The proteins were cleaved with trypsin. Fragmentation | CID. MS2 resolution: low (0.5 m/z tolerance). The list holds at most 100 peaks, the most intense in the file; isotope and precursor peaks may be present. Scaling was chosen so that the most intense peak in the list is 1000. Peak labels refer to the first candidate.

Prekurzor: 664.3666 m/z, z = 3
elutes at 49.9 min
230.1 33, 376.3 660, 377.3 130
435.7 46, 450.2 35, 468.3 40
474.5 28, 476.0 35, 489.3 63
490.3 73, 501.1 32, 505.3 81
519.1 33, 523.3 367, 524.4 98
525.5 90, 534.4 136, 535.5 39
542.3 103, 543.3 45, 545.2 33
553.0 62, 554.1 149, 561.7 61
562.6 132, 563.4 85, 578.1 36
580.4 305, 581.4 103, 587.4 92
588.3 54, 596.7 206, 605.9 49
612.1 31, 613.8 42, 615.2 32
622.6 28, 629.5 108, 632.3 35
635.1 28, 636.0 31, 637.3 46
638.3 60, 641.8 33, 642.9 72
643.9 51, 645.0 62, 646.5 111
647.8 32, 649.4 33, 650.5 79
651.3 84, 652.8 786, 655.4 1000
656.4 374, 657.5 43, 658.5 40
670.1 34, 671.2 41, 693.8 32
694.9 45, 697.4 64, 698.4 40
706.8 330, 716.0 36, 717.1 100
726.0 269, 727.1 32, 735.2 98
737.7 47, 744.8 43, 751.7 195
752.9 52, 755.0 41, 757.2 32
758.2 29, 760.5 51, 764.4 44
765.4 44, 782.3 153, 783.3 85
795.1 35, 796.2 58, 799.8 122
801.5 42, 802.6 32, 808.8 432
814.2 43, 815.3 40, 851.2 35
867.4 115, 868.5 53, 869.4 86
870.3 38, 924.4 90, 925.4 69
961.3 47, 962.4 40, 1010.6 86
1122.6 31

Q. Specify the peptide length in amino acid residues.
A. Residues: 15.

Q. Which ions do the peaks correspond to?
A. 376.3 = y1; 523.3 = y2; 580.4 = y3; 782.3 = y5; 869.4 = y6; 534.4 = y8 2+; 542.3 = b3; 655.4 = b4; 867.4 = b6; 924.4 = b7; 1122.6 = b9; 706.8 = b12 2+; 808.8 = b14 2+; 505.3 = y2-H2O; 764.4 = y5-H2O; 735.2 = b13 2+ or b5-NH3; 377.3 = y1 M+1; 524.4 = y2 M+1; 543.3 = b3 M+1; 581.4 = y3 M+1; 656.4 = b4 M+1; 783.3 = y5 M+1; 868.5 = b6 M+1; 870.3 = y6 M+1

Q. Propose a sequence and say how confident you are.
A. (tmt)-ALQIPDGPTSDSGFK(tmt) [99%]

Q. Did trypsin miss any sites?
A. The peptide contains none.

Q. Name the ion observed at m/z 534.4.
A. m/z 534.4 = y8 2+; the last 8 residues (PTSDSGFK), charge 2+.

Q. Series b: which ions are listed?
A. b3, b4, b6, b7, b9, b12 and b14.